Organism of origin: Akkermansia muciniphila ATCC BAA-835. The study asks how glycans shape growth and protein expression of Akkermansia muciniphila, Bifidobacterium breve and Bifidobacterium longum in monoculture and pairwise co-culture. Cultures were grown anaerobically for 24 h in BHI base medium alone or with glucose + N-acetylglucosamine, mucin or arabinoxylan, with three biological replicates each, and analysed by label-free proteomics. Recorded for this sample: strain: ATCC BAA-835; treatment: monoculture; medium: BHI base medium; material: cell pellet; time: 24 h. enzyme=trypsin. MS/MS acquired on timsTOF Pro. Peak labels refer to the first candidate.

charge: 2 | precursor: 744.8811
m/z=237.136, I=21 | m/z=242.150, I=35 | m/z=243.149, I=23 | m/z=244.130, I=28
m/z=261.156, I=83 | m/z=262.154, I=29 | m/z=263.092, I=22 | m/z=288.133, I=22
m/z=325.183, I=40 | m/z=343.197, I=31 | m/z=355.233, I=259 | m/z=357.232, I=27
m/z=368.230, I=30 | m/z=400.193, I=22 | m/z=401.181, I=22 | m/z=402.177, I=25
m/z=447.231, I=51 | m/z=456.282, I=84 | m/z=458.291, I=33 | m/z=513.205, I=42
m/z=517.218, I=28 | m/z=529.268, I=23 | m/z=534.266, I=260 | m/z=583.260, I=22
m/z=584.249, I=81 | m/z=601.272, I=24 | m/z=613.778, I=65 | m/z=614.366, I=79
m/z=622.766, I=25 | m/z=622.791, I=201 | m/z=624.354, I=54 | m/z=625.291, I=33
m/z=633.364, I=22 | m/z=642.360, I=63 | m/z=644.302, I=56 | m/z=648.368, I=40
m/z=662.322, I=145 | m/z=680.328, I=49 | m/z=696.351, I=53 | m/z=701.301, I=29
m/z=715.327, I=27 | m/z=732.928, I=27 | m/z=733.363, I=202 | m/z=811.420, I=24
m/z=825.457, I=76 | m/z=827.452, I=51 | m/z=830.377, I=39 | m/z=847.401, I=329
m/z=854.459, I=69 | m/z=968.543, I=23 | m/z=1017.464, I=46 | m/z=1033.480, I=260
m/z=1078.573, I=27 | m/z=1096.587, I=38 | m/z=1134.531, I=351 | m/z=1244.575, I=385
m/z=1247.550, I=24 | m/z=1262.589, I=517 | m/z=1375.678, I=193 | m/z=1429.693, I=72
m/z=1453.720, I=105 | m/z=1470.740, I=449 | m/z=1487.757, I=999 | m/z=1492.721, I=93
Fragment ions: y10 at 1262.589 | y10-H2O at 1244.575 | y9 at 1134.531 | y7 at 847.401 | y8 at 1033.480 | y4 at 534.266 | b3 at 355.233 | y6 at 733.363 | y10-H2O^2+ at 622.791 | y11 at 1375.678 | y5 at 662.322 | b4 at 456.282 | y2 at 261.156 | a5 at 614.366 | b5 at 642.360 | b5-H2O at 624.354 | b7 at 827.452 | y3 at 447.231 | y7-NH3 at 830.377 | int. LQ at 242.150 | int. LQT at 343.197 | y2-NH3 at 244.130 | int. TWN at 402.177 | int. NAQS at 401.181 | int. TW at 288.133
Suggested sequence: ILQTWNAQSWNK
ID confidence: 99%
Alternatives: -
Bonds covered: 10 of 11 | Protein: Alpha-2-macroglobulin domain protein (Amuc_1565, B2ULJ9)